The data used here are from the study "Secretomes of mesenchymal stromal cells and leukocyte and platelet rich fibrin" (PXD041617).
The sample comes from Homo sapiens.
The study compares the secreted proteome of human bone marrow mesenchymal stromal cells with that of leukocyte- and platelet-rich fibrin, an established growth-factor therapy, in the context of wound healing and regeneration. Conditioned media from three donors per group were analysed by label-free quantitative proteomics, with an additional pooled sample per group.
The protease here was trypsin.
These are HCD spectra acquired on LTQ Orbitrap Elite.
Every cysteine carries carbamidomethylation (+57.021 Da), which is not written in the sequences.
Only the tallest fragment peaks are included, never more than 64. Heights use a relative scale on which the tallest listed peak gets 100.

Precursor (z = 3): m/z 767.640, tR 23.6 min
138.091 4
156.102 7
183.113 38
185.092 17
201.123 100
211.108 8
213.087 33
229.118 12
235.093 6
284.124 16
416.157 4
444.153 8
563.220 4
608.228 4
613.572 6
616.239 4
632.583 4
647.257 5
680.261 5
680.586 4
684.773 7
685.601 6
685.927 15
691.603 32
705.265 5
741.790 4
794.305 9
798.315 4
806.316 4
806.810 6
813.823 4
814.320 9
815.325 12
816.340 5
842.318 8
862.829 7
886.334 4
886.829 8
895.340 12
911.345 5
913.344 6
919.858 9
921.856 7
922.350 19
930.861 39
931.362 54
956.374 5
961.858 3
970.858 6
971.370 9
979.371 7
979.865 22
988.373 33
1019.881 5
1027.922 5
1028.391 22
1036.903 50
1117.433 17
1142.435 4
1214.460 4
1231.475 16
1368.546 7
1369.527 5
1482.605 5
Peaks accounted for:
235.093: y2 +TD
794.305: y6
931.362: y7 +H
1117.433: y9 +GE
1231.475: y10 +N
616.239: y10++
1368.546: y11 +H
684.773: y11++
741.790: y12++ +N
815.325: y13++ +F
895.340: y14++ +C
930.861: y15++ +A
988.373: y16++ +D
1036.903: y17++ +P
691.603: y17+++
229.118: b2 +EV
913.344: y7-H2O
1214.460: y10-NH3
806.316: y13-H2O++
806.810: y13-NH3++
886.334: y14-H2O++
886.829: y14-NH3++
921.856: y15-H2O++
922.350: y15-NH3++
979.371: y16-H2O++
979.865: y16-NH3++
1028.391: y17-NH3++
211.108: b2-H2O
201.123: a2
185.092: int PD-CO
213.087: int PD
284.124: int PDA
444.153: int PDAC
705.265: int PDACFN
Top hit: EVPDACFNHNGEHRCENTD - 99%
Mods: only the fixed ones
Calculated mass: 2299.8971 Da
Bond coverage: 12 of 18
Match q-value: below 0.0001
From protein: Thrombospondin-1 (THBS1, P07996)
Position in protein: 594-612
Precursor neutral mass: 2299.898 Da
Residues whose order the peaks leave open: E1-V2, G11-E12, R14-N17, T18-D19